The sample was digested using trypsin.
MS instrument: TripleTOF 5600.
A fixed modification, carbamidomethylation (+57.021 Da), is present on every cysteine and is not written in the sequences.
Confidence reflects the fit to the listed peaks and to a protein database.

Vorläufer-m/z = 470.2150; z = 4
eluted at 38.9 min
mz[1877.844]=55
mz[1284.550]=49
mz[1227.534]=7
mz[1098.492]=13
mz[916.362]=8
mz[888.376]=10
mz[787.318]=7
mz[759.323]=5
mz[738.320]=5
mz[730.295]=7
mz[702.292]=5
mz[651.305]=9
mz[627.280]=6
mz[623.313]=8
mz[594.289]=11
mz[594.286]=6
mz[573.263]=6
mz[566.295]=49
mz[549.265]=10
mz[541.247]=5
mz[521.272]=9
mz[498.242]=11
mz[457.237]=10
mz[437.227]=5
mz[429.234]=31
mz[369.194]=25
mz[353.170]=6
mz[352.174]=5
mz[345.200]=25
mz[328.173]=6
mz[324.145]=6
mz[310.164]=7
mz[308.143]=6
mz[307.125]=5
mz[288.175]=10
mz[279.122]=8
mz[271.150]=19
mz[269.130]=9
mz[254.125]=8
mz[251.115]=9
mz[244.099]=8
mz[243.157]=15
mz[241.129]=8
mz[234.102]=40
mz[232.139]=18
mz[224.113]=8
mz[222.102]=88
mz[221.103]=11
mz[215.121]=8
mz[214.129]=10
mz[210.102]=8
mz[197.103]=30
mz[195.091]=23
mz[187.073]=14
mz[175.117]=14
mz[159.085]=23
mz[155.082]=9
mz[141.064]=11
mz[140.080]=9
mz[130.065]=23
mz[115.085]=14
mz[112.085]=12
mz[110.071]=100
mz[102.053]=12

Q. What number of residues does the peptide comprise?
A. The peptide has 16 residues.

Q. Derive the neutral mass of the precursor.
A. 1876.831 Da, from (m/z − 1.00728) × 4.

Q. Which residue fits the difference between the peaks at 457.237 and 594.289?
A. Taking the difference yields 137.052, in agreement with histidine (H), residue mass 137.059.

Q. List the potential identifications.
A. GRGWHGEGEREEEHGR (confidence 99%)

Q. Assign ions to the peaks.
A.
110.071  imm. H
1284.550  y11
566.295  a5
429.234  a4
197.103  b2-NH3
369.194  y3
271.150  b3
232.139  y2
243.157  a3
175.117  y1
1098.492  y9
112.085  imm. R-NH3
594.289  b5
498.242  y4
214.129  b2
457.237  b4
651.305  b6
254.125  b3-NH3
623.313  a6
1227.534  y10
627.280  y5
738.320  y6-H2O
352.174  y3-NH3

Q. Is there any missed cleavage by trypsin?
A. 2 left uncut: after R2 and R10.

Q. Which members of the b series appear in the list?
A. b2, b3, b4, b5 and b6.

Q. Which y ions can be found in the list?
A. y1, y2, y3, y4, y5, y9, y10 and y11.

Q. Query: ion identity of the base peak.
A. The peak at m/z 110.071 is assigned to imm. H, which represents the immonium ion of histidine.